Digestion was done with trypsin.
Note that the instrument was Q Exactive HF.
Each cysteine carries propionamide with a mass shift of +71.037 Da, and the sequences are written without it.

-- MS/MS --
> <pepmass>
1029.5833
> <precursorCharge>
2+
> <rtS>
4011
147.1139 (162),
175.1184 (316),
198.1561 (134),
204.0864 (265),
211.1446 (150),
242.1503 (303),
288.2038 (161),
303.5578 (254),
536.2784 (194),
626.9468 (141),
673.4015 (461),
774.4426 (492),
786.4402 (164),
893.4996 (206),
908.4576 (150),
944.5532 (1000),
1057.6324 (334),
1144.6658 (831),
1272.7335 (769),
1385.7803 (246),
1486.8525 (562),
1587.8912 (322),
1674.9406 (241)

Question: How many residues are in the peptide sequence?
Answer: 21 residues long.

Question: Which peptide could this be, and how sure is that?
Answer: AALQSTTLQSLGLTGGSAIIR - 99%

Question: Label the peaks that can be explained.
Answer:
944.5532 y10
1144.6658 y12
1272.7335 y13
1486.8525 y15
774.4426 y8
673.4015 y7
1057.6324 y11
1587.8912 y16
175.1184 y1
242.1503 internal LQ
1385.7803 b14
1674.9406 y17
893.4996 y18-17^2+
786.4402 b8
288.2038 y2